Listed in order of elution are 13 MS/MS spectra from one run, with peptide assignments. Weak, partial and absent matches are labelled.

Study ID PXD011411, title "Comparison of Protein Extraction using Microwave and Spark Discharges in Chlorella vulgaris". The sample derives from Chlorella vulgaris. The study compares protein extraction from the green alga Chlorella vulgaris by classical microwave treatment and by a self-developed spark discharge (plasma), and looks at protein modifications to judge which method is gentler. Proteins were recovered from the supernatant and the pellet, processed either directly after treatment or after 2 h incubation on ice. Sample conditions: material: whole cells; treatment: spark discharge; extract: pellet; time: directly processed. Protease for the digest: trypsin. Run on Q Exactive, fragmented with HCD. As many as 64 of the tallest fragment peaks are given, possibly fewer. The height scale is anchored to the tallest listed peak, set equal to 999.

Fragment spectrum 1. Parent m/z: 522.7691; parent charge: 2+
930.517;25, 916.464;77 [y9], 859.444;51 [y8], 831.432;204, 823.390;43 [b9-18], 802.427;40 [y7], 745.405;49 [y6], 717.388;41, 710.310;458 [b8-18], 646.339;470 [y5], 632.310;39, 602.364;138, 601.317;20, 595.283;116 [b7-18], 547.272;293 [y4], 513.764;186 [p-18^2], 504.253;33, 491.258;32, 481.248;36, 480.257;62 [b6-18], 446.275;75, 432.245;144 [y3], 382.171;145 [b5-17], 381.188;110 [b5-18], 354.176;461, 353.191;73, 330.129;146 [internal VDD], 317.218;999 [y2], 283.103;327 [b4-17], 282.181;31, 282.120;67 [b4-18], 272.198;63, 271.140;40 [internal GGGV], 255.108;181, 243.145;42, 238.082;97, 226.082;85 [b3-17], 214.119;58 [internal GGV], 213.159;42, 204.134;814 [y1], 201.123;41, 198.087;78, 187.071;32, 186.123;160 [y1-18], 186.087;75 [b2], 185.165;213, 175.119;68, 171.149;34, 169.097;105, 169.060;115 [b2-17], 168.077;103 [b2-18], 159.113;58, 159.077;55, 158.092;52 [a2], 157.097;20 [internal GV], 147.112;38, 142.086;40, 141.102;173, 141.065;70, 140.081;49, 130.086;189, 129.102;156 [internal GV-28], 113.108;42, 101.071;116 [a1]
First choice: QGGGVVDDIK(cam)
Estimated confidence: 60%

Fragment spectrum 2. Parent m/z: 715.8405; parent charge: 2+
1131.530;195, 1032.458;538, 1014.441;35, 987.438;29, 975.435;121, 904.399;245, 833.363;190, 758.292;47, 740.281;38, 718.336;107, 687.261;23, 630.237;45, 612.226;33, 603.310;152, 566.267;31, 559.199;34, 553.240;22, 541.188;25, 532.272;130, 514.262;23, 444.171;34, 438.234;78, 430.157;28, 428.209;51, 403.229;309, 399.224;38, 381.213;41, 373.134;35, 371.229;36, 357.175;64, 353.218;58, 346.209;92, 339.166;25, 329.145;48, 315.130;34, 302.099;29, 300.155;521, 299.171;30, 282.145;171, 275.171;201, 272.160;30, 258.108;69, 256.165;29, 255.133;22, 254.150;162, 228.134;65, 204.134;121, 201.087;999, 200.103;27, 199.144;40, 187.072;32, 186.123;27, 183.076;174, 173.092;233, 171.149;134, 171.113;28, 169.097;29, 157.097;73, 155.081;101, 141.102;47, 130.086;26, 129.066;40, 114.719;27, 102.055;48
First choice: none found

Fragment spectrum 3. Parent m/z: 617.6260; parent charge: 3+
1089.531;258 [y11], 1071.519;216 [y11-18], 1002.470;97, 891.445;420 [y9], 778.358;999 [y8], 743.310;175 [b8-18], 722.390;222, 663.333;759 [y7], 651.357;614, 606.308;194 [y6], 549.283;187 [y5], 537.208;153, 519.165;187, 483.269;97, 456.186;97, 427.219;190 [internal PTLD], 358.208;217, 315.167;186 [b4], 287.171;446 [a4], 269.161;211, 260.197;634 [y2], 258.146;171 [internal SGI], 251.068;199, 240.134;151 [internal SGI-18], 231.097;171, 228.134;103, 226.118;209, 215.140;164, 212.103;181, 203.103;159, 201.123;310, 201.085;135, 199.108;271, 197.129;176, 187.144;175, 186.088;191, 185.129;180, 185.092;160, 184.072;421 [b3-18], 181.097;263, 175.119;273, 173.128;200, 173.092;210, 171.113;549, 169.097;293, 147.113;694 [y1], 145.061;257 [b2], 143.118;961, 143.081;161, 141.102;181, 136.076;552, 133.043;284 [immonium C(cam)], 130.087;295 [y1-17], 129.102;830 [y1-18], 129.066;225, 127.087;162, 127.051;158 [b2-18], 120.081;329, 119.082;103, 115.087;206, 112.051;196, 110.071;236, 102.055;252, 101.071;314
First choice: GSGIANTC(cam)PTLDGGSSDIK at M+1
Estimated confidence: 99%
Molecular formula: C74H124N22O31S | Protein's organism: Chlorella vulgaris

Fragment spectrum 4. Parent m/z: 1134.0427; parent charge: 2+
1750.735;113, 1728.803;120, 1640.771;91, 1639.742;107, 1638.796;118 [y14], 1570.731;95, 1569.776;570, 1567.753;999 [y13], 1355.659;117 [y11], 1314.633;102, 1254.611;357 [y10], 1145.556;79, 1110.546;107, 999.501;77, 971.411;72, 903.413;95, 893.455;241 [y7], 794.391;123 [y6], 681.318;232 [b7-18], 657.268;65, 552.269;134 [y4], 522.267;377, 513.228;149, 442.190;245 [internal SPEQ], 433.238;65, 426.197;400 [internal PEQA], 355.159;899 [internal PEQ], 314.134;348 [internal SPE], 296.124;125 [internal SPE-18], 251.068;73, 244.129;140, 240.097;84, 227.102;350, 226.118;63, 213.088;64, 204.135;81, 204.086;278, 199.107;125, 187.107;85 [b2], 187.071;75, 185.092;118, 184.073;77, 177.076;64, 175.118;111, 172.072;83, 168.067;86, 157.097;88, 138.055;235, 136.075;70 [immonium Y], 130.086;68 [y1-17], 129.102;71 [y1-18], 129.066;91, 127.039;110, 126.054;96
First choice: SVSPEQAPDTPTYVEIEFEK at M+1
Estimated confidence: 90%
Molecular formula: C101H152N22O37 | Protein's organism: Chlorella vulgaris

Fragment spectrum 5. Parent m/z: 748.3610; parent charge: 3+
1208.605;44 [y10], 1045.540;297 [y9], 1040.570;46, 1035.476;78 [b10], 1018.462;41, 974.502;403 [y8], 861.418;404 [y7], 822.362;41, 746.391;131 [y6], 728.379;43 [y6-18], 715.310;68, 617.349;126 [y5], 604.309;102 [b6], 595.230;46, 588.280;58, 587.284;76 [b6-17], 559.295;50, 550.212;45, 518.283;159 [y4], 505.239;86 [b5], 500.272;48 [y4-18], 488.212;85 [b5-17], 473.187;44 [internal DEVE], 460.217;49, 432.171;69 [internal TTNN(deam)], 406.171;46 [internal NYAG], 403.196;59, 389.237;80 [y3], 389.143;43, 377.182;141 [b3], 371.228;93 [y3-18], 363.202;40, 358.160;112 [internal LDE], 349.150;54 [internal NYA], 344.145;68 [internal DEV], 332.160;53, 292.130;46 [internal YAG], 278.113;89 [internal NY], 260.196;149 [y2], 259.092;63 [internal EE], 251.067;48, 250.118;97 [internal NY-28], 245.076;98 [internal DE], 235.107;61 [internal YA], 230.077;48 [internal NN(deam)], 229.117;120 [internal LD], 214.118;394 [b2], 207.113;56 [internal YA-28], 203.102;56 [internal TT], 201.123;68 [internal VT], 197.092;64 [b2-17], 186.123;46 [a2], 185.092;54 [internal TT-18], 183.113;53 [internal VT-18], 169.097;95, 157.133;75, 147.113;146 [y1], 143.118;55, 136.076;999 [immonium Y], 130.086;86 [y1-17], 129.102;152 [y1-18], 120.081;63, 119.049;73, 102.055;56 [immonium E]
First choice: VNYAGVTTNN(deam)YALDEVEELK
Estimated confidence: 50%
Close rivals: VNYAGVTTN(deam)NYALDEVEELK, 45%
Positional isomers that this scan does not fully resolve.
Protein's organism: Chlorella vulgaris

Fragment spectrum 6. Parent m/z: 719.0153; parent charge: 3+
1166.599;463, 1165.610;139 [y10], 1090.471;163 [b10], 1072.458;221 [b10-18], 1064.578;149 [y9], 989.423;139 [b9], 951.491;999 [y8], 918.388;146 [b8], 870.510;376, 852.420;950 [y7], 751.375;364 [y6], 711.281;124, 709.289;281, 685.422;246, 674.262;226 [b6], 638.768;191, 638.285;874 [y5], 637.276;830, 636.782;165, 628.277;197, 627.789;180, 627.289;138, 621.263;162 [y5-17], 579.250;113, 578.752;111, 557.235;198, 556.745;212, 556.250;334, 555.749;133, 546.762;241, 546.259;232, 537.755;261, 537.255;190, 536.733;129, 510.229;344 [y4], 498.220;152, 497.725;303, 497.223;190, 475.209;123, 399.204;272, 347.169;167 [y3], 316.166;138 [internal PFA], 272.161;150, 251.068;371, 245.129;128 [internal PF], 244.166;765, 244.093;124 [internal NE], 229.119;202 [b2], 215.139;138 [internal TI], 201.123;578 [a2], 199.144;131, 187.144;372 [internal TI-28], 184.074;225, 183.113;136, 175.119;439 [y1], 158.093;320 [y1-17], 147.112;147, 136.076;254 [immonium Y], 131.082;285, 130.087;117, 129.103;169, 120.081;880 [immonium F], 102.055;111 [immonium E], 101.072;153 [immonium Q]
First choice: IDNESDPFATIVTIQYGDR at M+1
Estimated confidence: 99%
Molecular formula: C94H144N24O34 | Protein's organism: Chlorella vulgaris

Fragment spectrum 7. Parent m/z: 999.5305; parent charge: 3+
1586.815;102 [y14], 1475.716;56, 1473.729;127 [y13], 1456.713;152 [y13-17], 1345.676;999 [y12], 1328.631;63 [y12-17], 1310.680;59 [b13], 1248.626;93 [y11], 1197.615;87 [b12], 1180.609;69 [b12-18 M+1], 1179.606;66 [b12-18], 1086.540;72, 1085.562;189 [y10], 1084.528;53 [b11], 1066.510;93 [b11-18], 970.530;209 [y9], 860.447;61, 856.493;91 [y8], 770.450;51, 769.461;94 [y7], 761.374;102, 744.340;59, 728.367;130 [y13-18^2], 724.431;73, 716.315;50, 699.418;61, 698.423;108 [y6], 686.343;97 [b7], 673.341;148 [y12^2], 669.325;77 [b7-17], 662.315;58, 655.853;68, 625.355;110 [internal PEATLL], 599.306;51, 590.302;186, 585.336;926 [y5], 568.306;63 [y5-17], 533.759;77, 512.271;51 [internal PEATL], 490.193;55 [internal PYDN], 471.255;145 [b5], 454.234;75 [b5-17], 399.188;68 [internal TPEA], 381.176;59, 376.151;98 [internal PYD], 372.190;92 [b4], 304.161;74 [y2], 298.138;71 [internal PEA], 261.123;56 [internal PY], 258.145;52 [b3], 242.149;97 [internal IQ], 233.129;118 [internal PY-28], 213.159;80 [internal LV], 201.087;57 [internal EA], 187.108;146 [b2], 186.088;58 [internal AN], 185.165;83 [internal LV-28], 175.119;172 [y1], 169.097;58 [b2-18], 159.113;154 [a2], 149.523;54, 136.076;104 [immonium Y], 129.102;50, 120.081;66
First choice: SVANVNTPEATLLVIQPYDNSAIPAIER at M+1
Estimated confidence: 99%
Molecular formula: C132H215N35O44 | Protein's organism: Chlorella vulgaris

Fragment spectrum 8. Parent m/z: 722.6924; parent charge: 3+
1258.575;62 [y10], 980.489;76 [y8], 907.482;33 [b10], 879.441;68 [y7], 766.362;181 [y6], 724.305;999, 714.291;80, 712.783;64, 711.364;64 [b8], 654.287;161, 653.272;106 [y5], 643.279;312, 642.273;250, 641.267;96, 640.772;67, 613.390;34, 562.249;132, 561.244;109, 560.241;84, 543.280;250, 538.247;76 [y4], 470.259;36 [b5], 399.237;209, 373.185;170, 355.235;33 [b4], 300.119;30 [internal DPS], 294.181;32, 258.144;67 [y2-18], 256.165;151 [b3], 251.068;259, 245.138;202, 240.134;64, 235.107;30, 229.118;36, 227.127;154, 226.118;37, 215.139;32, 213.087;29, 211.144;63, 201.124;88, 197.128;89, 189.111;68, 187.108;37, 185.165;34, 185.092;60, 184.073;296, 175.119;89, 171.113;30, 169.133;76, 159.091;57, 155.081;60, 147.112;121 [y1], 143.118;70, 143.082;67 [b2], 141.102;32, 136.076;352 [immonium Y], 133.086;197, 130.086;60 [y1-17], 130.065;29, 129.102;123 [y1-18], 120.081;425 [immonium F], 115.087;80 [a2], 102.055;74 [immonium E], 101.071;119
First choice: AALVDPSGPVYDTLLDDFEK at M+1
Estimated confidence: 99%
Molecular formula: C98H149N21O34 | Protein's organism: Chlorella vulgaris

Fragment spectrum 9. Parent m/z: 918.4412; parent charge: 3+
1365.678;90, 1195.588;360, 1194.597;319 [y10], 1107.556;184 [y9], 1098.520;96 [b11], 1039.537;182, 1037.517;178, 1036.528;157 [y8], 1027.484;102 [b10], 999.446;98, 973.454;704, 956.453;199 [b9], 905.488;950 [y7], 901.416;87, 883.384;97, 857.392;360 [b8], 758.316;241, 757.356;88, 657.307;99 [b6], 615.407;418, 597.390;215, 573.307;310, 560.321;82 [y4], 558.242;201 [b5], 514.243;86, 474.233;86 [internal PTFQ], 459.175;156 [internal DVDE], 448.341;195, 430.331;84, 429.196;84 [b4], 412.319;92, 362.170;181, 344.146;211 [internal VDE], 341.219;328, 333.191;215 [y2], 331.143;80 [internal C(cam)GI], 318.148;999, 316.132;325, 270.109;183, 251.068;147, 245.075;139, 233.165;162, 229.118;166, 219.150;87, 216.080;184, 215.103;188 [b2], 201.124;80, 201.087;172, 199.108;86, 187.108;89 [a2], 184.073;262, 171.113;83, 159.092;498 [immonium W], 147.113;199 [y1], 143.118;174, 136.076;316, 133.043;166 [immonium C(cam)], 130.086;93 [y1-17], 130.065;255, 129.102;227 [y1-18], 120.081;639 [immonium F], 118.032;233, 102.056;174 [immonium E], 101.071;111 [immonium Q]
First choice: VDVDEVEAVAAEC(cam)GISAMPTFQVWK at M+2
Estimated confidence: 99%
Molecular formula: C121H187N29O40S2 | Protein's organism: Chlorella vulgaris

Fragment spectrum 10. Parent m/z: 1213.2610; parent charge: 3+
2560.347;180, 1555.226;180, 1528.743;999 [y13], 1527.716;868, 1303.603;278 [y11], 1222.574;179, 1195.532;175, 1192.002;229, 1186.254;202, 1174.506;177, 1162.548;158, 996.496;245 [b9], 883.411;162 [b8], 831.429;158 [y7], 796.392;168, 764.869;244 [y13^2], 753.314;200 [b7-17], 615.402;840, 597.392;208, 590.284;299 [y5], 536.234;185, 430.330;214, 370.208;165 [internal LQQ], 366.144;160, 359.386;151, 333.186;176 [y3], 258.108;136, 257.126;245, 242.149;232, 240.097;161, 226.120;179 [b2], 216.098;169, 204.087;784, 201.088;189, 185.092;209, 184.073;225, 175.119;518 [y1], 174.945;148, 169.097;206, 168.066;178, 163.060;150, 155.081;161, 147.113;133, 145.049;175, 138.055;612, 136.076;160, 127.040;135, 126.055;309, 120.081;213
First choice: QPAESQELLQQVQQLIEM(ox)PQN(deam)DELQLQEASR
Estimated confidence: 85%
Molecular formula: C152H249N43O58S | Mass error: +0.9 ppm | Protein's organism: Chlorella vulgaris

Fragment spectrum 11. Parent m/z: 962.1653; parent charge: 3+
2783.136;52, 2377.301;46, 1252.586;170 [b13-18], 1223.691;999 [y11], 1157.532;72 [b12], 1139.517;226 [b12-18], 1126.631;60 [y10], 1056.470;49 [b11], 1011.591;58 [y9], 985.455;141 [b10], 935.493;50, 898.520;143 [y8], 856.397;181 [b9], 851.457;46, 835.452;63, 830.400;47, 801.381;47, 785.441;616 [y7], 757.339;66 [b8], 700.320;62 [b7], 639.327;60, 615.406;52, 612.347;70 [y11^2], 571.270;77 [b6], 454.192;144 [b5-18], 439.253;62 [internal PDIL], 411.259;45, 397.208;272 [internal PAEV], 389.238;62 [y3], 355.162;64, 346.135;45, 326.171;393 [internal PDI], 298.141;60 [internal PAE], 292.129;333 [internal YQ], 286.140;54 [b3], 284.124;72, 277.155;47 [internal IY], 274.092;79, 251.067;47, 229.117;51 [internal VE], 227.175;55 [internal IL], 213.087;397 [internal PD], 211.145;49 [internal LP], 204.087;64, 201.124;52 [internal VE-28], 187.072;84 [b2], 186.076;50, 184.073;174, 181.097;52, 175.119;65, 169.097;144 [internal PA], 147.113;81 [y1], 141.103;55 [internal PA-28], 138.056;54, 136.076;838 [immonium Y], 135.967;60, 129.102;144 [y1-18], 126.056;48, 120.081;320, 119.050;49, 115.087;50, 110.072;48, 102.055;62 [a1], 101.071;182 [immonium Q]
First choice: EGVDAVEGVEATIYQVPDILPAEVLEK at M+1
Estimated confidence: 95%
Close rivals: EGVDAVEGVEATIYQ(deam)VPDILPAEVLEK, 5%
Either deamidation, or the instrument picked a heavier isotope.
Molecular formula: C129H207N29O45 | Protein's organism: Chlorella vulgaris

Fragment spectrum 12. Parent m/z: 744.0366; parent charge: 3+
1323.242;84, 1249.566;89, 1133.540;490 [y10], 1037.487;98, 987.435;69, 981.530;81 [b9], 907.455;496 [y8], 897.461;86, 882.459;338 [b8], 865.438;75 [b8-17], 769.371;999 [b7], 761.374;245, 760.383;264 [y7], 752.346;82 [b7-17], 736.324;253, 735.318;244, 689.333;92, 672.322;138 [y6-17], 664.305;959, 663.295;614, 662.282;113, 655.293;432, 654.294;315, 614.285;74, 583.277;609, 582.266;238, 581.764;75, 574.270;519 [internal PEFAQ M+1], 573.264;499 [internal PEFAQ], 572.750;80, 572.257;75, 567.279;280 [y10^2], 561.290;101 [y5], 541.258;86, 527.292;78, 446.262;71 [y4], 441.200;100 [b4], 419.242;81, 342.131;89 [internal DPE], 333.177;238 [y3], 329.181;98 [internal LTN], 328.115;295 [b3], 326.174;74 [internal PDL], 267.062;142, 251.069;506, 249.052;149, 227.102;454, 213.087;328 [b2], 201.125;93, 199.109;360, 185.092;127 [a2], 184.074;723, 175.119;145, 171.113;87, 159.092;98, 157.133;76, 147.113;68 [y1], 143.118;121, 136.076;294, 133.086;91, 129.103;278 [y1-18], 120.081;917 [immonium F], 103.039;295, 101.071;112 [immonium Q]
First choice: DPDLTNLLVDPEFAQDLADK at M+1
Estimated confidence: 99%
Molecular formula: C98H153N23O36 | Protein's organism: Chlorella vulgaris

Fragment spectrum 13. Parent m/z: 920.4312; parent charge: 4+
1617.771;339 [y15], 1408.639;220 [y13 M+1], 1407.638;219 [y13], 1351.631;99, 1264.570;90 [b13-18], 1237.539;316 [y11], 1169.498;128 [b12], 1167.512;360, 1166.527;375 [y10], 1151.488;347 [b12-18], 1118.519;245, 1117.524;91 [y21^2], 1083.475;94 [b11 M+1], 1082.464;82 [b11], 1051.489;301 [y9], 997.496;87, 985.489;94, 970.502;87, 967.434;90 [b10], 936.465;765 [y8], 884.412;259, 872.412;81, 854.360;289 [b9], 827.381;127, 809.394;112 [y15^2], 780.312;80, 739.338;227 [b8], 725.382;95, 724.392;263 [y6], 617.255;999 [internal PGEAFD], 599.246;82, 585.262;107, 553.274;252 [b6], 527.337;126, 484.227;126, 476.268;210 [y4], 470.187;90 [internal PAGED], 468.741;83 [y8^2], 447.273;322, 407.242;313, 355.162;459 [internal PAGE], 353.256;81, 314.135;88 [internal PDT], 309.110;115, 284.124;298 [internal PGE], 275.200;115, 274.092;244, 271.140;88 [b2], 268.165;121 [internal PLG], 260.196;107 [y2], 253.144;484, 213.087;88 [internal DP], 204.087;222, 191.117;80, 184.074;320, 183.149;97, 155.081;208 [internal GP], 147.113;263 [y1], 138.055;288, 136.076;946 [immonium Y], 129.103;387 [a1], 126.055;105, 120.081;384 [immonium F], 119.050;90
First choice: (cam)-VNGGPAGEDLDSLYPGEAFDPLGLADDPDTFSELK
Estimated confidence: 45%
Close rivals: VNGGPAGE(cam)DLDSLYPGEAFDPLGLADDPDTFSELK, 10%
Positional isomers that this scan does not fully resolve.